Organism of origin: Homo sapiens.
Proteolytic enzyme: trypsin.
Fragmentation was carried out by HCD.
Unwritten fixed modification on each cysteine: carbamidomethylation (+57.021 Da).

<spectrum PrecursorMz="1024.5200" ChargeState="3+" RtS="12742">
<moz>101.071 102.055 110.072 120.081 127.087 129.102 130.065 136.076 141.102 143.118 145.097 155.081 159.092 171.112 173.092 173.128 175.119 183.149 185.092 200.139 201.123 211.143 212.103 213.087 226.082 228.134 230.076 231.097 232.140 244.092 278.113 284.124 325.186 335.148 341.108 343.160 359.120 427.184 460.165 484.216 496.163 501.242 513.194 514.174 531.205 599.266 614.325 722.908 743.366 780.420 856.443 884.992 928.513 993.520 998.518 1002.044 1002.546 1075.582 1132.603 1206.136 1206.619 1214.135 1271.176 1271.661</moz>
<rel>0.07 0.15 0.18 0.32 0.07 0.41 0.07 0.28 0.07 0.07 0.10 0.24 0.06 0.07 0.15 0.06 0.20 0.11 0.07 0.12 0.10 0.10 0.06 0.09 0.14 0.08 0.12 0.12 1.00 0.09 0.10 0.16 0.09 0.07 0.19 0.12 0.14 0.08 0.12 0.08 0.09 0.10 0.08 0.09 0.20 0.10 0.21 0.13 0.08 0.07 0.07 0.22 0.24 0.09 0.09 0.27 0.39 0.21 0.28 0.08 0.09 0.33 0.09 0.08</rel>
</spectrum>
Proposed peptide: ATENDIYNFFSPLNPVRVHIEIGPDGR via the M+1 peak
Estimated probability: 90%
Modified residues: none; Matched intensity: 82%
Assigned peaks: 232.140 y2; 1002.546 y18^2+ isotope; 1214.135 y21^2+; 120.081 imm F; 1132.603 y20^2+; 136.076 imm Y; 1002.044 y18^2+; 155.081 b2-H2O; 928.513 y17^2+; 884.992 y16^2+; 614.325 y6; 1075.582 y19^2+; 531.205 b5; 175.119 y1; 341.108 internal-END-H2O; 110.072 imm H; 284.124 b3-H2O; 173.092 b2; 102.055 imm E; 359.120 internal-END; 226.082 internal-EN-H2O; 722.908 y13^2+; 343.160 internal-NDI; 231.097 internal-TE; 200.139 internal-LN-CO; 230.076 internal-ND; 460.165 internal-TEND; 183.149 internal-PL-CO; 501.242 y5; 211.143 internal-PL; 145.097 a2; 278.113 internal-YN; 244.092 internal-EN; 993.520 y9; 514.174 b5-NH3; 325.186 internal-PLN; 213.087 internal-PD; 484.216 y5-NH3; 743.366 y7; 513.194 b5-H2O; 228.134 internal-LN; 856.443 y8; 171.112 internal-IG; 143.118 internal-IG-CO; 185.092 internal-SP; 212.103 internal-NP